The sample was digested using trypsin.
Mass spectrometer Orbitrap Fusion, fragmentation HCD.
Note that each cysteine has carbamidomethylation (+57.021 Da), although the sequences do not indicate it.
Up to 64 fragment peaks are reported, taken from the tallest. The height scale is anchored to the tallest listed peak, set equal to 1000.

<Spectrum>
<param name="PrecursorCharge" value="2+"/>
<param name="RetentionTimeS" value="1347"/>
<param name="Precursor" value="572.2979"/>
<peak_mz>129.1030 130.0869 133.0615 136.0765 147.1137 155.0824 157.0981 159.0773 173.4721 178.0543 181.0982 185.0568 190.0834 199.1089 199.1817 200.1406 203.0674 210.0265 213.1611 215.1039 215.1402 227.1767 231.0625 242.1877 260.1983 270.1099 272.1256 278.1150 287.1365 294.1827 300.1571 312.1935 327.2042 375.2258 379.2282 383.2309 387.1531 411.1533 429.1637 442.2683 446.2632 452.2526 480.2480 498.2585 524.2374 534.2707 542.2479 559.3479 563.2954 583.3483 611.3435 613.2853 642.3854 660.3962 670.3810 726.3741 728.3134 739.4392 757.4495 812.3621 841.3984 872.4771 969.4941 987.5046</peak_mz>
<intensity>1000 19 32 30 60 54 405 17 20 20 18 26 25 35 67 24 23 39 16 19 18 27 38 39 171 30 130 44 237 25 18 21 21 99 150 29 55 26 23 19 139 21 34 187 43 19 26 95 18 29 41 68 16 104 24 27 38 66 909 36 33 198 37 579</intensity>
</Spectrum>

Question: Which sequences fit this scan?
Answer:
- GVDDPTLADLK [99%]

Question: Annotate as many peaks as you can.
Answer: 129.1030: a2, 130.0869: y1-NH3, 147.1137: y1, 157.0981: b2, 181.0982: internal PT-H2O, 199.1089: internal PT, 203.0674: internal DD-CO, 215.1039: internal VD, 215.1402: internal TL, 231.0625: internal DD, 242.1877: y2-H2O, 260.1983: y2, 272.1256: b3, 294.1827: internal PTL-H2O, 300.1571: internal LAD, 312.1935: internal PTL, 375.2258: y3, 379.2282: y7^2, 383.2309: internal PTLA, 387.1531: b4, 429.1637: internal DDPT, 446.2632: y4, 498.2585: internal PTLAD, 559.3479: y5, 563.2954: parent-H2O^2, 611.3435: internal PTLADL, 642.3854: y6-H2O, 660.3962: y6, 739.4392: y7-H2O, 757.4495: y7, 872.4771: y8, 969.4941: y9-H2O, 987.5046: y9

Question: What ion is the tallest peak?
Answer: m/z 129.1030 is due to a2, that is, the first 2 residues (GV), charge 1+, minus CO.

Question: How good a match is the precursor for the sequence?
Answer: Calculated m/z: 572.2982; error: -0.6 ppm.

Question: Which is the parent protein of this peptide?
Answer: DUF5666 domain-containing protein (kustb0227, Q1PUR1, Kuenenia stuttgartiensis), residues 136 to 146; the same sequence is also encoded elsewhere (other genes: 1).